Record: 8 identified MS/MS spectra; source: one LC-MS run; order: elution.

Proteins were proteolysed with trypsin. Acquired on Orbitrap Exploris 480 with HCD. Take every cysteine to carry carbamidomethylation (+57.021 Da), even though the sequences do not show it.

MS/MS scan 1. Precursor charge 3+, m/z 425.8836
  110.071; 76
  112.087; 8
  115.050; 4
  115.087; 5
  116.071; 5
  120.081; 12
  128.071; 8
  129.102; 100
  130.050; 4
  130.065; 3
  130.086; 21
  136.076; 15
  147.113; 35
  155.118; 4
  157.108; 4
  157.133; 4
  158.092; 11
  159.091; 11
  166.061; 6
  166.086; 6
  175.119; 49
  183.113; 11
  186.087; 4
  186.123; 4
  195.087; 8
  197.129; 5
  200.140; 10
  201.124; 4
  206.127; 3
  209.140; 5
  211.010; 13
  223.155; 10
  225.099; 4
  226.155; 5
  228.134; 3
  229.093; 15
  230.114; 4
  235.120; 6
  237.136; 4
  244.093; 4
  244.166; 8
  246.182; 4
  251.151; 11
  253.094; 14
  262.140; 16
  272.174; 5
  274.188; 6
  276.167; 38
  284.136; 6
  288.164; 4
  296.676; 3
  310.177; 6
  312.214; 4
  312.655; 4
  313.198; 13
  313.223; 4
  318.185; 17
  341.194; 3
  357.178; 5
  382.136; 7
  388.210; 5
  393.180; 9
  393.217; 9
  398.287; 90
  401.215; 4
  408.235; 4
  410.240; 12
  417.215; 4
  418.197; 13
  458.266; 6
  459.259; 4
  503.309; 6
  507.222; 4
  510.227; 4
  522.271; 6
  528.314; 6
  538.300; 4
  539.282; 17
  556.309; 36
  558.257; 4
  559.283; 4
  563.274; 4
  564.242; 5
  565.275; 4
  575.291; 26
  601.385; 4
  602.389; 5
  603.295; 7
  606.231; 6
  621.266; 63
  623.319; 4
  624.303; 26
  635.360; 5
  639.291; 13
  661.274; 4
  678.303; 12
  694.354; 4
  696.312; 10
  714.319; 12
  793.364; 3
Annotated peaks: [(147.113, "y1 +K"), (262.140, "y2 +D"), (393.180, "y3 +M"), (507.222, "y4 +N"), (564.242, "y5 +G"), (621.266, "y6 +G"), (200.140, "b2 +KA"), (313.223, "b3 +L"), (556.309, "b5 +NE"), (129.102, "y1-H2O"), (130.086, "y1-NH3"), (183.113, "b2-NH3"), (410.240, "b4-NH3"), (538.300, "b5-H2O"), (539.282, "b5-NH3"), (528.314, "a5"), (229.093, "internal GGN"), (357.178, "internal LNE")]
Best match: KALNEVGGNMDK (high, 99%)
Chemical formula: C52H90N16O19S; Theoretical neutral mass: 1274.6289 Da; Backbone bonds with an ion: 9 of 11; Order not fixed by the main ion series: K1-A2, N4-E5

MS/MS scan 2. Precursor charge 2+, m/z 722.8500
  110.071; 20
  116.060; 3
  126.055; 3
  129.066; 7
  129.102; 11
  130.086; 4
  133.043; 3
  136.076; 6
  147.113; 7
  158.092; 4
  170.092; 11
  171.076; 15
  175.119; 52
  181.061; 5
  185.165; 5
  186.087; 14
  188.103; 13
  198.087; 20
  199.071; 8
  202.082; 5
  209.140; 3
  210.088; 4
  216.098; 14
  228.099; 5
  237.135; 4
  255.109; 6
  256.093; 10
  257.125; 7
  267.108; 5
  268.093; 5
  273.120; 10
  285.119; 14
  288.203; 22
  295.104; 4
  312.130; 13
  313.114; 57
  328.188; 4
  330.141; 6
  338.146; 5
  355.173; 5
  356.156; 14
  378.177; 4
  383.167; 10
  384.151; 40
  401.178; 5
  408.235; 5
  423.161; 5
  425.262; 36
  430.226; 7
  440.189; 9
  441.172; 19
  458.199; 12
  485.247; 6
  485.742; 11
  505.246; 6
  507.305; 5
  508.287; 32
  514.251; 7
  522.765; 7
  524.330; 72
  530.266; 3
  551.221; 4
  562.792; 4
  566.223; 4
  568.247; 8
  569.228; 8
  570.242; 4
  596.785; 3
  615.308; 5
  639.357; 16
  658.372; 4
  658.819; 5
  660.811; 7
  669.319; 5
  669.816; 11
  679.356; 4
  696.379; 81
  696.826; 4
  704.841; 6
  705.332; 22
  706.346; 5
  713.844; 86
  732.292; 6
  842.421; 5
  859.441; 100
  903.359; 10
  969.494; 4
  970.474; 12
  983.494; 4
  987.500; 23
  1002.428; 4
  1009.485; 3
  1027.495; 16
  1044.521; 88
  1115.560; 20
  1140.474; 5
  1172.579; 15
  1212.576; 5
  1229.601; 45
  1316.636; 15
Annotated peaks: [(175.119, "y1 +R"), (288.203, "y2 +I"), (425.262, "y3 +H"), (524.330, "y4 +V"), (639.357, "y5 +D"), (696.379, "y6 +G"), (859.441, "y7 +Y"), (430.226, "y7^2"), (987.500, "y8 +Q"), (1044.521, "y9 +G"), (522.765, "y9^2"), (1115.560, "y10 +A"), (1172.579, "y11 +G"), (1229.601, "y12 +G"), (615.308, "y12^2"), (1316.636, "y13 +S"), (658.819, "y13^2"), (216.098, "b2 +QS"), (273.120, "b3 +G"), (330.141, "b4 +G"), (401.178, "b5 +A"), (458.199, "b6 +G"), (158.092, "y1-NH3"), (408.235, "y3-NH3"), (507.305, "y4-NH3"), (679.356, "y6-NH3"), (842.421, "y7-NH3"), (969.494, "y8-H2O"), (970.474, "y8-NH3"), (485.247, "y8-H2O^2"), (485.742, "y8-NH3^2"), (1027.495, "y9-NH3"), (514.251, "y9-NH3^2"), (1212.576, "y12-NH3"), (198.087, "b2-H2O"), (199.071, "b2-NH3"), (255.109, "b3-H2O"), (256.093, "b3-NH3"), (312.130, "b4-H2O"), (313.114, "b4-NH3"), (383.167, "b5-H2O"), (384.151, "b5-NH3"), (440.189, "b6-H2O"), (441.172, "b6-NH3"), (568.247, "b7-H2O"), (569.228, "b7-NH3"), (732.292, "b8-NH3"), (903.359, "b10-H2O"), (1002.428, "b11-H2O"), (1140.474, "b12-NH3"), (570.242, "b12-H2O^2"), (188.103, "a2"), (713.844, "precursor-H2O^2"), (129.066, "internal GA"), (186.087, "internal GQ"), (202.082, "internal SGG"), (209.140, "internal VH-CO"), (237.135, "internal VH"), (257.125, "internal AGQ"), (110.071, "immonium H"), (136.076, "immonium Y")]
Best match: QSGGAGQYGDVHIR (high, 99%)
Chemical formula: C60H93N21O21; Theoretical neutral mass: 1443.6855 Da; Backbone bonds with an ion: 13 of 13; Order not fixed by the main ion series: none

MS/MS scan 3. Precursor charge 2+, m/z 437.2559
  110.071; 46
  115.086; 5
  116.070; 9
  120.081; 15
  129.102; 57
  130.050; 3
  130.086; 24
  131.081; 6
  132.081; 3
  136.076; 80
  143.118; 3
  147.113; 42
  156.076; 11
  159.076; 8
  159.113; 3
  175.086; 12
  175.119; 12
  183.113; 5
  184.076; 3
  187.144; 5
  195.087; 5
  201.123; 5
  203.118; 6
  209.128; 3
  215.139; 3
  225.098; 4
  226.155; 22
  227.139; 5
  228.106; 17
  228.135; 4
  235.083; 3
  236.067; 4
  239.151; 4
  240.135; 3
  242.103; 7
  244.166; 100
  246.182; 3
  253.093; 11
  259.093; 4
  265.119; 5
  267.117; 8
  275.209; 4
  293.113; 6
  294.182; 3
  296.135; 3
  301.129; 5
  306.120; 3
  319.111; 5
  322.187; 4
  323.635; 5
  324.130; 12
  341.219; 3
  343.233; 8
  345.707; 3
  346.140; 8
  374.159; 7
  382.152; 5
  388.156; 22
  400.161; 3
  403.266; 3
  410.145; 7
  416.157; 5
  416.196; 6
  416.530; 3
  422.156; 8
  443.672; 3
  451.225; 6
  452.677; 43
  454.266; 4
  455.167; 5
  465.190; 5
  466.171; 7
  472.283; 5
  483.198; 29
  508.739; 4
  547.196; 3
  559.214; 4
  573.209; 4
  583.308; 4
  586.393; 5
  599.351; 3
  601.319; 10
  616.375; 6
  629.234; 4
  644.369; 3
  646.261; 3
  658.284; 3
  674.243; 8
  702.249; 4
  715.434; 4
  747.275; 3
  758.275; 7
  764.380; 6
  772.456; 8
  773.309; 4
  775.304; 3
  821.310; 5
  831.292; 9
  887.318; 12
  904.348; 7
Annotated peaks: [(147.113, "y1 +K"), (246.182, "y2 +V"), (244.166, "y4^2 +QL"), (586.393, "y5 +V"), (715.434, "y6 +E"), (772.456, "y7 +G"), (159.076, "b2 +TG"), (129.102, "y1-H2O"), (130.086, "y1-NH3"), (131.081, "a2"), (341.219, "internal VQL")]
Best match: TGEVQLVK (high, 98%)
Chemical formula: C38H68N10O13; Theoretical neutral mass: 872.4967 Da; Backbone bonds with an ion: 6 of 7; Order not fixed by the main ion series: Q5-L6

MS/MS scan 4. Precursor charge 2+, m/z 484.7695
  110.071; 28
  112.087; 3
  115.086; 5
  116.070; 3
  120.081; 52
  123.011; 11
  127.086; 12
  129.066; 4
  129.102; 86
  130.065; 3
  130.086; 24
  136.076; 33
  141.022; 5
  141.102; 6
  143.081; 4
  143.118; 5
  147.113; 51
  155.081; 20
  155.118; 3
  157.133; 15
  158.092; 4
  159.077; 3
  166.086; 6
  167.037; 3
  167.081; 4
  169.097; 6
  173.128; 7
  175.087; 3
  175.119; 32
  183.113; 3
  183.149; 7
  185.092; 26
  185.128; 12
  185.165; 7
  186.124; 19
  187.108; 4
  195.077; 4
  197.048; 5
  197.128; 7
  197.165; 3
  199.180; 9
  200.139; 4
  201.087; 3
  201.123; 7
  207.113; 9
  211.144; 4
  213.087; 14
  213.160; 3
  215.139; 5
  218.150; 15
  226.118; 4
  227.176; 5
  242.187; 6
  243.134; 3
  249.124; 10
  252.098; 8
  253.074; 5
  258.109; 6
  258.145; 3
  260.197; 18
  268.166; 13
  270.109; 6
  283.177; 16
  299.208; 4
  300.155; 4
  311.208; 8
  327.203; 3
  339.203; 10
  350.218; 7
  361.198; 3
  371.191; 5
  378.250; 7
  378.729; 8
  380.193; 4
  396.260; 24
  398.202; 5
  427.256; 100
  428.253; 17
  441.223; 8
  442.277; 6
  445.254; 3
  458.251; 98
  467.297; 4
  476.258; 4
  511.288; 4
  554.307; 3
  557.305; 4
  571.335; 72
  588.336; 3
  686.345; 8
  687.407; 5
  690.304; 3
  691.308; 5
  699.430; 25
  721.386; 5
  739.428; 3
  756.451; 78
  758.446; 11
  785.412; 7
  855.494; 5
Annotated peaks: [(175.119, "y1 +R"), (361.198, "y2 +W"), (458.251, "y3 +P"), (571.335, "y4 +L"), (699.430, "y5 +K"), (350.218, "y5^2"), (756.451, "y6 +G"), (378.729, "y6^2"), (427.256, "y7^2 +P"), (213.087, "b2 +DP"), (270.109, "b3 +G"), (398.202, "b4 +K"), (511.288, "b5 +L"), (158.092, "y1-NH3"), (441.223, "y3-NH3"), (554.307, "y4-NH3"), (739.428, "y6-NH3"), (195.077, "b2-H2O"), (252.098, "b3-H2O"), (380.193, "b4-H2O"), (185.092, "a2"), (476.258, "precursor-NH3^2"), (283.177, "internal PGK"), (299.208, "internal GKL"), (396.260, "internal PGKL"), (112.087, "immonium R-NH3")]
Best match: DPGKLPWR (high, 99%)
Chemical formula: C45H69N13O11; Theoretical neutral mass: 967.5240 Da; Backbone bonds with an ion: 7 of 7; Order not fixed by the main ion series: none

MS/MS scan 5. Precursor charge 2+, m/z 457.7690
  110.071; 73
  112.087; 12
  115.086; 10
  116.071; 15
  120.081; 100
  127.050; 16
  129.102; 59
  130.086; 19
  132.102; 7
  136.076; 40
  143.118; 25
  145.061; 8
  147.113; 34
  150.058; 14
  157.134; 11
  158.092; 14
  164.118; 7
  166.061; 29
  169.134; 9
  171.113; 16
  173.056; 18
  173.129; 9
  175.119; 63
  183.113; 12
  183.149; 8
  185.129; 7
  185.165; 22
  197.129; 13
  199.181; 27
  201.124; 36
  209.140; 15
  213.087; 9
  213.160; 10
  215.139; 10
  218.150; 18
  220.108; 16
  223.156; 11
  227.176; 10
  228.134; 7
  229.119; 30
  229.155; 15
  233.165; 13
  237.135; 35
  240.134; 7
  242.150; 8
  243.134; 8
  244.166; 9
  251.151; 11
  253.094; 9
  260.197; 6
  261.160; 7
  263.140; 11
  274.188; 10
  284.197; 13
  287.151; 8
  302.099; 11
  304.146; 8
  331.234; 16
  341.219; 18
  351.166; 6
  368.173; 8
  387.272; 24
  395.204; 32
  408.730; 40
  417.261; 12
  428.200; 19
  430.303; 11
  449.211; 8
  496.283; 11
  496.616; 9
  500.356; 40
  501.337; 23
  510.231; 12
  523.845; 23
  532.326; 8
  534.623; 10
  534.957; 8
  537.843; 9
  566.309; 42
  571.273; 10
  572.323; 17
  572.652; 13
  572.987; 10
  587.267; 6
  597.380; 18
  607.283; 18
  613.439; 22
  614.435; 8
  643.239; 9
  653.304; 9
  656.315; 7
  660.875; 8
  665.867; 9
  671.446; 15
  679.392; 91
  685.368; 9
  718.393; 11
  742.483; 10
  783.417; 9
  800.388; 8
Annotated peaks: [(175.119, "y1 +R"), (274.188, "y2 +V"), (387.272, "y3 +L"), (500.356, "y4 +L"), (613.439, "y5 +L"), (742.483, "y6 +E"), (173.056, "b2 +GD"), (302.099, "b3 +E"), (158.092, "y1-NH3"), (145.061, "a2"), (112.087, "immonium R-NH3")]
Best match: GDELLLVR (fairly high, 90%)
Chemical formula: C40H71N11O13; Theoretical neutral mass: 913.5233 Da; Backbone bonds with an ion: 6 of 7; Order not fixed by the main ion series: G1-D2
Probable second peptide in the scan: EKAEELGLAVLAK/3 at m/z 457.60, with y1 147.113, y2 218.150, y3 331.234, y4 430.303, y5 501.337, b5 587.267, y7 671.446

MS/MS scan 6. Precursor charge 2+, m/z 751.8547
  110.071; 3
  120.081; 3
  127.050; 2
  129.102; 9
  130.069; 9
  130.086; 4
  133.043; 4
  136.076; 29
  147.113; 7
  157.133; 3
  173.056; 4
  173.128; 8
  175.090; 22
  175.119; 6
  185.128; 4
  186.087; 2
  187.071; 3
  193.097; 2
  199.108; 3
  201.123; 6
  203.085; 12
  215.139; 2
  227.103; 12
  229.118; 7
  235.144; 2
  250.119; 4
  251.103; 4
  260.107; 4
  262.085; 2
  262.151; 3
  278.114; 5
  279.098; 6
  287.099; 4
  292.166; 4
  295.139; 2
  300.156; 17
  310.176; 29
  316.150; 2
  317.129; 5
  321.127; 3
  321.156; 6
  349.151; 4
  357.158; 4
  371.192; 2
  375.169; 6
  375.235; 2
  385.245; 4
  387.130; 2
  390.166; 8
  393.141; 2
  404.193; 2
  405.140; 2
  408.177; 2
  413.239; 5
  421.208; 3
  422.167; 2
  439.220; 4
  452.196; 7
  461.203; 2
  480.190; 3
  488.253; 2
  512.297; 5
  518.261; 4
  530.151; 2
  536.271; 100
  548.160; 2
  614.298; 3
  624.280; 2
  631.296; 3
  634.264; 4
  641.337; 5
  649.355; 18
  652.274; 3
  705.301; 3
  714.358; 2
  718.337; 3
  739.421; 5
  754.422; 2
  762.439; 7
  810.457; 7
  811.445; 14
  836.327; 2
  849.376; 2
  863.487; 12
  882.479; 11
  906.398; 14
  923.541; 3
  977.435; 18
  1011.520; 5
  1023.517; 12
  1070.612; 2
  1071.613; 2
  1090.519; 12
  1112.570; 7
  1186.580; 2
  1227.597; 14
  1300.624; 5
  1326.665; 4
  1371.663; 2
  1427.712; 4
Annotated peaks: [(147.113, "y1 +K"), (310.176, "y2 +Y"), (439.220, "y3 +E"), (536.271, "y4 +P"), (649.355, "y5 +I"), (762.439, "y6 +I"), (863.487, "y7 +T"), (1023.517, "y8 +C"), (1186.580, "y9 +Y"), (1300.624, "y11 +GG"), (1371.663, "y12 +A"), (203.085, "b2 +MA"), (260.107, "b3 +G"), (317.129, "b4 +G"), (480.190, "b5 +Y"), (129.102, "y1-H2O"), (130.086, "y1-NH3"), (292.166, "y2-H2O"), (421.208, "y3-H2O"), (518.261, "y4-H2O"), (175.090, "a2"), (452.196, "a5"), (186.087, "internal AGG"), (199.108, "internal PE-CO"), (215.139, "internal TI"), (227.103, "internal PE"), (262.085, "internal CT"), (278.114, "internal GGY"), (349.151, "internal AGGY"), (357.158, "internal CTI-H2O"), (375.169, "internal CTI"), (390.166, "internal PEY"), (488.253, "internal CTII"), (133.043, "immonium C(cam)"), (136.076, "immonium Y")]
Best match: MAGGYCTIIPEYK (high, 99%)
Chemical formula: C67H103N15O20S2; Theoretical neutral mass: 1501.6945 Da; Backbone bonds with an ion: 12 of 12; Order not fixed by the main ion series: none

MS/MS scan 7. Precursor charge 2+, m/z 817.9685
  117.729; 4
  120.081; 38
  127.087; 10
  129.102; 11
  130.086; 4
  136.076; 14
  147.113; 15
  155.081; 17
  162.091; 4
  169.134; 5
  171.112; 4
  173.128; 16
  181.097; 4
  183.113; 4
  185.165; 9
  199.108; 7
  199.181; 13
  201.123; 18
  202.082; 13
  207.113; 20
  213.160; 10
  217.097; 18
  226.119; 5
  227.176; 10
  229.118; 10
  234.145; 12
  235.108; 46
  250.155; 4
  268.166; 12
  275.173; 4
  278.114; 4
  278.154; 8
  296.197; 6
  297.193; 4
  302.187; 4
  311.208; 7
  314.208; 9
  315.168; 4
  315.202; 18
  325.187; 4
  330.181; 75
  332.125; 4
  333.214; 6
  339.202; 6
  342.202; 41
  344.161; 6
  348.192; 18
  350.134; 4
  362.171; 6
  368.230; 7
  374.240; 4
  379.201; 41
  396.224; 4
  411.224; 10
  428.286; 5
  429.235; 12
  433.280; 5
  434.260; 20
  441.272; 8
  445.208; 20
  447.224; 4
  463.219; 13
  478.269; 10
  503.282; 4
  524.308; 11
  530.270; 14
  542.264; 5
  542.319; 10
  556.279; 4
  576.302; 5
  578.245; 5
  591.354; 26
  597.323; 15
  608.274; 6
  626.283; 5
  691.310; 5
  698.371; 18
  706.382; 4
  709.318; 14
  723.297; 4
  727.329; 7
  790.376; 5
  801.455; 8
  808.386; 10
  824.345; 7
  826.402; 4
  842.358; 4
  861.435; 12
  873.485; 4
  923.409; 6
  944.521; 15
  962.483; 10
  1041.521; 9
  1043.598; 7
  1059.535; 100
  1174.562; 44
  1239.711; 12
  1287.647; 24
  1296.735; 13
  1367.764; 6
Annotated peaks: [(147.113, "y1 +K"), (315.202, "y3 +PA"), (428.286, "y4 +L"), (873.485, "y8"), (944.521, "y9 +A"), (1043.598, "y10 +V"), (1239.711, "y12 +PV"), (1296.735, "y13 +G"), (1367.764, "y14 +A"), (155.081, "b2 +GP"), (268.166, "b3 +L"), (339.202, "b4 +A"), (396.224, "b5 +G"), (129.102, "y1-H2O"), (130.086, "y1-NH3"), (201.123, "y2-NH3"), (297.193, "y3-H2O"), (250.155, "b3-H2O"), (127.087, "a2"), (311.208, "a4"), (368.230, "a5")]
Best match: GPLAGPVVAATCILPAK (fairly high, 90%)
Chemical formula: C74H127N19O20S; Theoretical neutral mass: 1633.9225 Da; Backbone bonds with an ion: 10 of 16; Order not fixed by the main ion series: G1-P2, P6-V7, A10-I13, P15-A16
Probable second peptide in the scan: FSILDPTYTYTVSK/2 at m/z 817.92, with y2 234.145, b2 235.108, y3 333.214, b3 348.192, y4 434.260, b5 576.302, y5 597.323, y6 698.371, y7 861.435, y8 962.483, y9 1059.535, y10 1174.562, y11 1287.647

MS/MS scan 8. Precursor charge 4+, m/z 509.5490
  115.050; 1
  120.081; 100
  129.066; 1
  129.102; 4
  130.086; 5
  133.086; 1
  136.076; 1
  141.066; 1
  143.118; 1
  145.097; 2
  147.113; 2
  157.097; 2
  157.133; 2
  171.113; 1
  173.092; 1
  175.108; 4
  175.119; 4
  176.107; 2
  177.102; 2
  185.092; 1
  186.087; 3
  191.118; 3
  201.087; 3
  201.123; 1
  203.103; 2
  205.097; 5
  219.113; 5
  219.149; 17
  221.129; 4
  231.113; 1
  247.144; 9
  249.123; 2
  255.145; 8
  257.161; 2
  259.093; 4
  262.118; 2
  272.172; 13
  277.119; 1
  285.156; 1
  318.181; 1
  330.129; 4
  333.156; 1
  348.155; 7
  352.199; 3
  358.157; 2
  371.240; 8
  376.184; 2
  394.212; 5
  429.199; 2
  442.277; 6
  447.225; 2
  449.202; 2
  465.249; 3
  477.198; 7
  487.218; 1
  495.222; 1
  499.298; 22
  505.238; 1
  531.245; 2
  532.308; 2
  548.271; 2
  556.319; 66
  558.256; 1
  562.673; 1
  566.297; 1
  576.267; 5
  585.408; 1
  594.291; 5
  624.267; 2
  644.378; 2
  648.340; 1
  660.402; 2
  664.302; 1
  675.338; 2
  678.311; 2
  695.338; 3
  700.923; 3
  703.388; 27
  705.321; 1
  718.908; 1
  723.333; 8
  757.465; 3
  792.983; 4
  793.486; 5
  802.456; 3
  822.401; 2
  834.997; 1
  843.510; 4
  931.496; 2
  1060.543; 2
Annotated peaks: [(147.113, "y1 +K"), (532.308, "y5"), (660.402, "y6 +K"), (644.378, "y11^2"), (700.923, "y12^2 +L"), (757.465, "y13^2 +L"), (792.983, "y14^2 +A"), (843.510, "y15^2 +T"), (562.673, "y15^3"), (203.103, "b2 +TT"), (129.102, "y1-H2O"), (130.086, "y1-NH3"), (173.092, "y3-NH3^2"), (834.997, "y15-NH3^2"), (185.092, "b2-H2O"), (175.108, "a2"), (120.081, "immonium F"), (793.486, "y14^2 M+1")]
Best match: TTFTALLLRQMVKGLQSK (high, 99%)
Chemical formula: C91H159N25O25S; Theoretical neutral mass: 2034.1660 Da; Backbone bonds with an ion: 9 of 17; Order not fixed by the main ion series: L8-V12, G14-S17
Probable second peptide in the scan: FVFAEEVFGGAVPR/3 at m/z 508.93, with y1 175.119, b2 247.144, y2 272.172, y3 371.240, b3 394.212, y4 442.277, b4 465.249, y5 499.298, y6 556.319, b5 594.291, y7 703.388, b6 723.333, y8 802.456, b7 822.401, y9 931.496, y10 1060.543